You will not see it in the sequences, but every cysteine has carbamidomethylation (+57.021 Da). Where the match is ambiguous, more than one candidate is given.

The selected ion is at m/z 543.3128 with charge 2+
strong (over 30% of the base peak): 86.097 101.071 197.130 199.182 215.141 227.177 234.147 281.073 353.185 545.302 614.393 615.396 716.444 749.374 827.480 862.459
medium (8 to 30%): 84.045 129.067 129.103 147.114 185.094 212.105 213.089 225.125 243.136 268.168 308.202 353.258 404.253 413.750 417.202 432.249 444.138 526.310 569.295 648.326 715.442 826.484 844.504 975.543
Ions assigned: 147.114 y1; 234.147 y2; 404.253 y4; 614.393 y6; 715.442 y7; 243.136 b2; 569.295 b5; 129.103 y1-H2O; 225.125 b2-H2O; 353.185 b3-H2O; 215.141 a2; 268.168 int(PLG); 84.045 Imm-E-H2O; 86.097 Imm-L/I; 101.071 Imm-Q
Interpretation: EIQTPLGISK, probability 99%
Intensity explained: 40%
Cleavages seen: 7 of 9
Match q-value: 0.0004
From protein: Uracil phosphoribosyltransferase (CLI71_04605, A0A0H5B2J0)
Taxon: Prevotella intermedia
Precursor neutral mass: 1084.611 Da
Residues whose order the peaks leave open: E1-I2, G7-I8

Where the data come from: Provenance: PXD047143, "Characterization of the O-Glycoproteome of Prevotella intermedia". The analysed material came from Prevotella intermedia ATCC 25611 = DSM 20706. Sample details: strain: ATCC 25611. Proteolysis was carried out with trypsin. The fragmentation method was HCD, and the measurements were made on Orbitrap Fusion Lumos.